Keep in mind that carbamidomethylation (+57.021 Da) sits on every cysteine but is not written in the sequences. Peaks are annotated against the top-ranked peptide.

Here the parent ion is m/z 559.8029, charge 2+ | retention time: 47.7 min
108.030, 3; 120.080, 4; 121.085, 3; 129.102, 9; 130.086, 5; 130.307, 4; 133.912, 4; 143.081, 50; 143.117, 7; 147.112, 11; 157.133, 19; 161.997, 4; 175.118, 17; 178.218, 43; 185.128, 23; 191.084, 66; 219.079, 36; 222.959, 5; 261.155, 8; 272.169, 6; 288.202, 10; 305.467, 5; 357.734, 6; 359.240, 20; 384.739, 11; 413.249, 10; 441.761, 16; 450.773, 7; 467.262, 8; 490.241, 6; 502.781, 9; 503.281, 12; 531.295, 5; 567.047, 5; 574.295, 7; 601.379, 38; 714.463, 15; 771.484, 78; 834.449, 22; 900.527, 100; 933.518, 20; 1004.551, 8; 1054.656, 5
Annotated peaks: 175.118 = y1 | 288.202 = y2 | 359.240 = y3 | 601.379 = y4 | 714.463 = y5 | 357.734 = y5^2+ | 771.484 = y6 | 900.527 = y7 | 450.773 = y7^2+ | 219.079 = b2 | 441.761 = y7-H2O^2+ | 191.084 = a2 | 157.133 = internal AL-CO | 185.128 = internal AL | 413.249 = internal GLK(+114.04)
Candidates, best first:
* SMEGLK(+114.04)ALR	99%
PTMs: a diglycine remnant of ubiquitin on K6 | Chemical formula: C46H83N15O15S | Theoretical neutral mass: 1117.5914 Da | Explained intensity: 62% | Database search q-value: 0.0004 | Species: Homo sapiens | Observed mass: 1117.591 Da | Order not fixed by the main ion series: S1-M2

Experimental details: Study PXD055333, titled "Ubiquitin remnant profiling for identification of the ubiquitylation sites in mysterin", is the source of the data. The sample material stems from Homo sapiens. Experimental condition: strain: HEK293T; material: cells; genotype: mysterin RING finger mutant (H4014N) overexpression; extract: K-ε-GG ubiquitin remnant peptide enrichment. Enzyme: trypsin. How were the spectra acquired? On Orbitrap Fusion Lumos, using HCD.